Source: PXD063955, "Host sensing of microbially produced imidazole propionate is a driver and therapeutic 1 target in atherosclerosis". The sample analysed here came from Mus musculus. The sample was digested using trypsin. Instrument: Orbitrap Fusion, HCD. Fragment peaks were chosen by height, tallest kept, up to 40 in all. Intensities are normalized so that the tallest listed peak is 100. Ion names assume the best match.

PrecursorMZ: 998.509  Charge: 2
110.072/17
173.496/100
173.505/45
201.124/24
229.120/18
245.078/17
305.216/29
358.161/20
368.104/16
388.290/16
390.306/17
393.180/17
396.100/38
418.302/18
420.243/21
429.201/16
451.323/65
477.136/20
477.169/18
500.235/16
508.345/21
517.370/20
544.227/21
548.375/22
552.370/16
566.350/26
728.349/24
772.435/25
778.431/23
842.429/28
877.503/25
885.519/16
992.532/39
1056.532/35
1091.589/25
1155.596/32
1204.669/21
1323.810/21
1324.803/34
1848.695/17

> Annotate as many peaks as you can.
y1 451.32, y6-CH4SO 992.53, y6 1056.53, y7 1155.60, intact tag 305.22, y4 842.43, y2 566.35, y5-CH4SO 877.50, a2 201.12, b7 728.35, y4-CH4SO 778.43, b5 544.23, internal-DEL 358.16, b2 229.12, internal-LADE 429.20

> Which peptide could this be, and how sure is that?
DLADELALVDVM[+15.9949]EDK[+304.2071]
Confidence in the match: 0.98